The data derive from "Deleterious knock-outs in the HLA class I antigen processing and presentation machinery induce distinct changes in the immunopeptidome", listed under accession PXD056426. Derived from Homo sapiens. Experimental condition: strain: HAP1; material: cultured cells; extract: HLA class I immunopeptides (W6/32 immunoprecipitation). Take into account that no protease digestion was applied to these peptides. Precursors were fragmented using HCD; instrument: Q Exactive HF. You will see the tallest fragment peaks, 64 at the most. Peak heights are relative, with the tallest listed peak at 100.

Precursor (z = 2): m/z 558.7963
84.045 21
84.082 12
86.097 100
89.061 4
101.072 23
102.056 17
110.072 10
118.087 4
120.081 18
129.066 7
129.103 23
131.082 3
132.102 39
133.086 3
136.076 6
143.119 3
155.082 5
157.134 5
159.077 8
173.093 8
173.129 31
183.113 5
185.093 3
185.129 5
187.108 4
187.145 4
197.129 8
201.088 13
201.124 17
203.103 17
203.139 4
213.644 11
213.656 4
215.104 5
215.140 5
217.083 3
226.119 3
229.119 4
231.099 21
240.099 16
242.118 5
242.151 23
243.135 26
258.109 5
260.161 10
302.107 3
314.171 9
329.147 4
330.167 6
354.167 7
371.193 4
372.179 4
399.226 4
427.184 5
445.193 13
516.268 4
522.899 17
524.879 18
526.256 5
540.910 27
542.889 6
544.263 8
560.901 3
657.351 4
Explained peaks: 84.045 = immonium E-H2O, 86.097 = immonium L/I, 101.072 = immonium Q, 102.056 = immonium E, 132.102 = y1, 203.103 = a2, 231.099 = b2, 242.151 = y2-H2O, 243.135 = y2-NH3, 260.161 = y2, 314.171 = VDV internal, 329.147 = AEQ internal, 330.167 = b3, 371.193 = y3-H2O, 372.179 = y3-NH3, 399.226 = DVIA internal, 427.184 = b4-H2O, 445.193 = b4, 516.268 = a5, 526.256 = b5-H2O, 544.263 = b5, 657.351 = b6
First choice: TEVDVIAEQL, 99%
Modifications: none
Elemental formula: C48H81N11O19
Precursor error: +6.3 ppm
Matched intensity: 51%
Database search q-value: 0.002
Protein: DmX-like protein 2 (DMXL2, Q8TDJ6)
Organism: Homo sapiens
Precursor neutral mass: 1115.578 Da
Residues the ladder does not order: T1-E2, A7-E8